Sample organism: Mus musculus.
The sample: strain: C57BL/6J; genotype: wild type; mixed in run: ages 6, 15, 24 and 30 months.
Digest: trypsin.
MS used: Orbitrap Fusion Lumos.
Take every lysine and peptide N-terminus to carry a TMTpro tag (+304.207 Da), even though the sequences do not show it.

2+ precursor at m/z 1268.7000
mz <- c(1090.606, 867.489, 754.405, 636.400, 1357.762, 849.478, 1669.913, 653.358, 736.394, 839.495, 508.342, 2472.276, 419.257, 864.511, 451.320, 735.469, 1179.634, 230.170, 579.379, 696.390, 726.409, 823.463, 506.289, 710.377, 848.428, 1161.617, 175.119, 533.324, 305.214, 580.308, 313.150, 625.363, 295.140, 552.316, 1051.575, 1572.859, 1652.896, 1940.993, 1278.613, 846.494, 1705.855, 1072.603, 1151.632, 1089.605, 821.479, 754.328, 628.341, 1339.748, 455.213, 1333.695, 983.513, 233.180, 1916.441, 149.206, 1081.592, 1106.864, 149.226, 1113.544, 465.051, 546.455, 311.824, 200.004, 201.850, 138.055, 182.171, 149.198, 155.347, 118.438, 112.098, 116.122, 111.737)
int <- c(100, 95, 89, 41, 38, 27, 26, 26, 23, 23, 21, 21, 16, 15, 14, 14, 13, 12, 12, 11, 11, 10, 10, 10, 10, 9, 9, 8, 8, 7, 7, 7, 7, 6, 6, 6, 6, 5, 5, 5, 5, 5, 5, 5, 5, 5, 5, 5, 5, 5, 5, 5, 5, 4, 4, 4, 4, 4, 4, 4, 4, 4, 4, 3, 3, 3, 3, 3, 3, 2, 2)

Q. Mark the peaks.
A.
451.320	y1 +K
508.342	y2 +G
579.379	y3 +A
636.400	y4 +G
735.469	y5 +V
864.511	y6 +E
1090.606	y8 +PE
1357.762	y11 +PGI
1572.859	y13 +SQ
1669.913	y14 +P
419.257	b1 +N
506.289	b2 +S
653.358	b3 +F
754.405	b4 +T
867.489	b5 +I
1051.575	b7 +PS
1179.634	b8 +Q
846.494	y6-H2O
1072.603	y8-H2O
1339.748	y11-H2O
1652.896	y14-NH3
736.394	b4-H2O
849.478	b5-H2O
1161.617	b8-H2O
1940.993	b16-NH3
625.363	a3
726.409	a4
839.495	a5
1151.632	a8
295.140	int(PSQ-H2O)
313.150	int(PSQ)
455.213	int(PEEV)
580.308	int(PSQPGI)
305.214	whole tag

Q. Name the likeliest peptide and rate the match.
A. NSFTIPSQPGIPEEVGAGK
Conf.: 99%